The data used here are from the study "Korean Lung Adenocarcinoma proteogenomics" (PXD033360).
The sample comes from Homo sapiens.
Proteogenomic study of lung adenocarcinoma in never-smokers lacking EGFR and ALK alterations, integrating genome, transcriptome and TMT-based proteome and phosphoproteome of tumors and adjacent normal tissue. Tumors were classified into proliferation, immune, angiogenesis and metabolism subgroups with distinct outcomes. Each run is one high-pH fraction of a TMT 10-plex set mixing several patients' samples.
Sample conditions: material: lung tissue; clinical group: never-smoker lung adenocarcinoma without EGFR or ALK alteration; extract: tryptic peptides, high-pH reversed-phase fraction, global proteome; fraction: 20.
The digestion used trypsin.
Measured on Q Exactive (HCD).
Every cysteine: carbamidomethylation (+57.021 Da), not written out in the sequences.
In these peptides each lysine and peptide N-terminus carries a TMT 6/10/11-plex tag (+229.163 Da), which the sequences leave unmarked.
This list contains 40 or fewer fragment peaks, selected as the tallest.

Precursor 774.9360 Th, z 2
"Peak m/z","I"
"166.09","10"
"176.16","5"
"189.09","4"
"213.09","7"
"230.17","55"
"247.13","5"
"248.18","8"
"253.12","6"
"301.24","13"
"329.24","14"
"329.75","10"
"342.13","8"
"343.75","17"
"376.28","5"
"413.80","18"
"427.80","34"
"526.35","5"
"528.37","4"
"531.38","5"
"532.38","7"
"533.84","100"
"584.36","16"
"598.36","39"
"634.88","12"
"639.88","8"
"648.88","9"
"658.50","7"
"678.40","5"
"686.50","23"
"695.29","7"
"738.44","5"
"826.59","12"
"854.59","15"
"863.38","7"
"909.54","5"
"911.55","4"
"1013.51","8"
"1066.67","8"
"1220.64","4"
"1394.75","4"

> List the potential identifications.
  VKPAPDETSF 99%

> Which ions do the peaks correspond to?
- y1, 166.09
- int(TS), 189.09
- int(PD), 213.09
- tag ion, 230.17
- y2, 253.12
- a1, 301.24
- b1, 329.24
- int(PDE), 342.13
- int(KPA), 526.35
- b6^2, 533.84
- b7^2, 598.36
- b8-18^2, 639.88
- b8^2, 648.88
- a2, 658.50
- b2, 686.50
- y6, 695.29
- a4, 826.59
- b4, 854.59
- y8, 863.38
- b6, 1066.67
- y9, 1220.64